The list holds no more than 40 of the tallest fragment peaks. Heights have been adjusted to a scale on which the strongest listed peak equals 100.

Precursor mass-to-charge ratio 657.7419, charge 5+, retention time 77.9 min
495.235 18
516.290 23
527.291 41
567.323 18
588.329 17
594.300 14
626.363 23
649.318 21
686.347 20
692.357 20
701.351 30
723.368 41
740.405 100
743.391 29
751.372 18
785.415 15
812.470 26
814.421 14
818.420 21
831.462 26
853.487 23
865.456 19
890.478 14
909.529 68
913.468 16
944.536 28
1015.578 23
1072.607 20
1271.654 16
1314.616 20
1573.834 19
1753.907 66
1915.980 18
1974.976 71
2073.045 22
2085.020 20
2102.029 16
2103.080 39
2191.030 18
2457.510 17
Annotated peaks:
740.405: y7
723.368: y7-NH3
527.291: y5
2103.080: y19
853.487: y8
626.363: y6
2085.020: b18
890.478: b8
Leading candidate: VTMPVAYKEYRPHLVDQGAM[Dioxidation]LLNVSGHVK
Confidence in the match: speculative, 30%
Other contenders: VTM[Dioxidation]PVAYKEYRPHLVDQGAMLLNVSGHVK, speculative, 5%
Positional isomers that this scan does not fully resolve.
Measured neutral mass: 3283.673 Da

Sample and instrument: Organism of origin: Homo sapiens. Sample details: material: esophageal biopsy. The proteins had been digested by trypsin. MS/MS acquired on timsTOF Pro 2.